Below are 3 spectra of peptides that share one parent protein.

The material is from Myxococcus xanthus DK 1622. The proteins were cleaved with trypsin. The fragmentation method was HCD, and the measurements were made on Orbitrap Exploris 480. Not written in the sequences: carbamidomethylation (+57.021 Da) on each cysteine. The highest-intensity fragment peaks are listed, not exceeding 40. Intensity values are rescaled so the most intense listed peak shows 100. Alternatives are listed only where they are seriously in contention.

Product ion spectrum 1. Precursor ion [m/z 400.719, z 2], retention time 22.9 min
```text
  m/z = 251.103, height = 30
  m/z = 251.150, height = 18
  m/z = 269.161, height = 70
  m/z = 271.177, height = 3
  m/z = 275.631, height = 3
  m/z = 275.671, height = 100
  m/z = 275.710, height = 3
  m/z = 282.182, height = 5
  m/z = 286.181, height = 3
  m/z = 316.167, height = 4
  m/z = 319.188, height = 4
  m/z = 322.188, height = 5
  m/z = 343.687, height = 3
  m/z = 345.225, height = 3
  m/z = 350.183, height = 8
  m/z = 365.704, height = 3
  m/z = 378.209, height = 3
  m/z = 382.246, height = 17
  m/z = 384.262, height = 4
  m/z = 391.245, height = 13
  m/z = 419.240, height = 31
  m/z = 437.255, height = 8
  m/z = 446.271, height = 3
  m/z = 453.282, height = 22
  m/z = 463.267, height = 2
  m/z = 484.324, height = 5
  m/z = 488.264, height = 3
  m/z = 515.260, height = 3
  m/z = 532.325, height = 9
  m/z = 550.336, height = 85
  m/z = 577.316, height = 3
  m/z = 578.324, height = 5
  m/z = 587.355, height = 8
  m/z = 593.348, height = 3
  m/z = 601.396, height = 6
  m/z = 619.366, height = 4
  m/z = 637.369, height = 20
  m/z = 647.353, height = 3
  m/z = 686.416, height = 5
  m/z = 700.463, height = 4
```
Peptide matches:
- YSPALHL (99%)
Ion assignments: 251.103: b2; 251.150: y2-H2O; 269.161: y2; 275.671: y5++; 282.182: int. PAL; 319.188: y6++; 322.188: int. ALH; 382.246: y3; 419.240: int. PALH; 453.282: y4; 550.336: y5; 637.369: y6

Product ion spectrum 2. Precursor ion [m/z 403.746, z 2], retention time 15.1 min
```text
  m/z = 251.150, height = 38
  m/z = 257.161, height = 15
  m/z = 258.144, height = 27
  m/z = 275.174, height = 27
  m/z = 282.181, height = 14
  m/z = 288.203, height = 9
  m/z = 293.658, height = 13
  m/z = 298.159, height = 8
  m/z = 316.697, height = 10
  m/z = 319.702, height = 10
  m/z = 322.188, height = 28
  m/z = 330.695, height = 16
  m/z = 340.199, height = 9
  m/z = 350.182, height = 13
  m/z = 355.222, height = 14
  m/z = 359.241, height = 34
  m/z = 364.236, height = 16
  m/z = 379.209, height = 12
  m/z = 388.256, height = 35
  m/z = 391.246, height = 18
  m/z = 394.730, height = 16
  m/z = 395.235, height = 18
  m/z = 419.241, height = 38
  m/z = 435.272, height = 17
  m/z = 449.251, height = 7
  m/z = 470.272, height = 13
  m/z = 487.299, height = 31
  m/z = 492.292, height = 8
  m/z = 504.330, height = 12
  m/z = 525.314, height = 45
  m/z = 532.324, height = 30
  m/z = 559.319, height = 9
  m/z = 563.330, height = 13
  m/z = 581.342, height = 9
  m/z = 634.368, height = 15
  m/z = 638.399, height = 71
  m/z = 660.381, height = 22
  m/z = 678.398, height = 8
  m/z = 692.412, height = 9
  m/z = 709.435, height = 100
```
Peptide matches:
- PALHLQK (99%)
Ion assignments: 251.150: int. LH; 257.161: y2-H2O; 258.144: y2-NH3; 275.174: y2; 282.181: b3; 319.702: y5++; 322.188: int. ALH; 330.695: b6++; 355.222: y6++; 364.236: int. LHL; 379.209: int. HLQ; 388.256: y3; 391.246: a4; 395.235: precursor-NH3++; 419.241: b4; 435.272: int. ALHL; 492.292: int. LHLQ; 504.330: a5; 525.314: y4; 532.324: b5; 638.399: y5; 660.381: b6; 692.412: y6-NH3; 709.435: y6

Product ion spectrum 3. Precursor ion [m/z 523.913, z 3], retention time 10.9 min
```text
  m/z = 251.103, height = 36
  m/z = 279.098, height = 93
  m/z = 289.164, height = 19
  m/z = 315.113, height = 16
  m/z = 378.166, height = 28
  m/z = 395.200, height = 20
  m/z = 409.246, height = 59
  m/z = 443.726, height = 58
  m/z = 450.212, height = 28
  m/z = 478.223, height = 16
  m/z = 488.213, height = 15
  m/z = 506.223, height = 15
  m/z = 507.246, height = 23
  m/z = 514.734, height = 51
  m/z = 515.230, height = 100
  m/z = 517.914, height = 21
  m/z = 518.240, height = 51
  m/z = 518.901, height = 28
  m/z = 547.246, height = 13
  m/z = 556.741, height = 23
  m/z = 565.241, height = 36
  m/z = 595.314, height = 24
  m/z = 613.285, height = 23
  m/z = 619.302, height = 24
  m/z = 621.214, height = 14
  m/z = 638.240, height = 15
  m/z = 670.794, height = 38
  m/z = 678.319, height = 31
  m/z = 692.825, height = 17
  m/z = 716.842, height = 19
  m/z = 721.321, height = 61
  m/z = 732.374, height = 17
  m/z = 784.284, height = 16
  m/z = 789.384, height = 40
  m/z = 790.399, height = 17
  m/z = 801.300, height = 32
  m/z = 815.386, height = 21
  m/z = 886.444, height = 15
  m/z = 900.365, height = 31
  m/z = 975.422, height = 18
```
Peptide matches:
- KTDLHCHLDGSMR (99%)
Ion assignments: 289.164: b5-H2O++; 450.212: y4; 488.213: y8++; 517.914: precursor-H2O+++; 518.240: precursor-NH3+++; 556.741: y9++; 565.241: y5; 595.314: b5; 613.285: y10++; 670.794: y11++; 678.319: y6; 721.321: y12++; 815.386: y7; 975.422: y8

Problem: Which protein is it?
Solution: adenosine deaminase (add, Q1DC52).

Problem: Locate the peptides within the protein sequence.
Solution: KTDLHCHLDGSMR (11-23), YSPALHL (102-108), PALHLQK (104-110).

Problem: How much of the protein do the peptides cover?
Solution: They cover 22 of 355 residues (6%).